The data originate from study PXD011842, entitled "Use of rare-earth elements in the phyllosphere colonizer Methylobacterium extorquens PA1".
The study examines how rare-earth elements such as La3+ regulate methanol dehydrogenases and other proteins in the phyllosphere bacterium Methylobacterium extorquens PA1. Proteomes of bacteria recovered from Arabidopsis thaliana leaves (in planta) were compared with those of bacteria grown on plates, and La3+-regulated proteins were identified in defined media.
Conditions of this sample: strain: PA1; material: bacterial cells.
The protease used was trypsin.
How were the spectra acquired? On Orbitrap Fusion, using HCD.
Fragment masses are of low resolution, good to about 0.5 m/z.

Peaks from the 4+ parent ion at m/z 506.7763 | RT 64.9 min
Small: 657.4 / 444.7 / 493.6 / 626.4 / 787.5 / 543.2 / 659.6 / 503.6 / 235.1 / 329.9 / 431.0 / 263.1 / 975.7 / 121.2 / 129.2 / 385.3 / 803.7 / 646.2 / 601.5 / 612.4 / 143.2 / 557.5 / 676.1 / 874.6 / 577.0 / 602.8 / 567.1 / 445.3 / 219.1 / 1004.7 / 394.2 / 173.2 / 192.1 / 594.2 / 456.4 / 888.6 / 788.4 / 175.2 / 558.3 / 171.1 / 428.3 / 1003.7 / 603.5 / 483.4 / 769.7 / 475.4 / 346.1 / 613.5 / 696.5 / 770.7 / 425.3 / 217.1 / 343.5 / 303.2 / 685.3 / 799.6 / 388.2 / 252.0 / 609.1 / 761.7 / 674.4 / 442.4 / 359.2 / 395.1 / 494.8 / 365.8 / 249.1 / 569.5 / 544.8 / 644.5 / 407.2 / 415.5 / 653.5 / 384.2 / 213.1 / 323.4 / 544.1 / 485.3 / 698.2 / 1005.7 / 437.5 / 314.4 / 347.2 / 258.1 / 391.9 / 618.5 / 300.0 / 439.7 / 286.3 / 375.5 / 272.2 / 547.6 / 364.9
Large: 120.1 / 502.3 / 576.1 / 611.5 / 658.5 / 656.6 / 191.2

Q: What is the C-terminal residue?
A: Arginine [R].

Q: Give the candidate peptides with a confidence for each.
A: SLKVDLFAFDTEGVAQKR (99%)

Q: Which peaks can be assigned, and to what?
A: y1 (175.2); y3 (431.0); y5 (601.5); y6 (658.5); y7 (787.5); y8 (888.6); y8++ (444.7); y10++ (576.1); y11++ (611.5); b4 (428.3); b5 (543.2); b6 (656.6); b7 (803.7); b8 (874.6); y9-H2O++ (493.6); a2 (173.2); y4 or y9++ (502.3); imm F (120.1); b5 iso1 (544.1); b6 iso1 (657.4); y6 iso1 (659.6); y7 iso1 (788.4)

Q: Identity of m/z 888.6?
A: The ion at m/z 888.6 is y8, corresponding to the last 8 residues (TEGVAQKR), charge 1+.

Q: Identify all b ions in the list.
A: b4, b5, b6, b7 and b8.

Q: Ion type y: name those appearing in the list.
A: y1, y3, y5, y6, y7, y8, y10 and y11.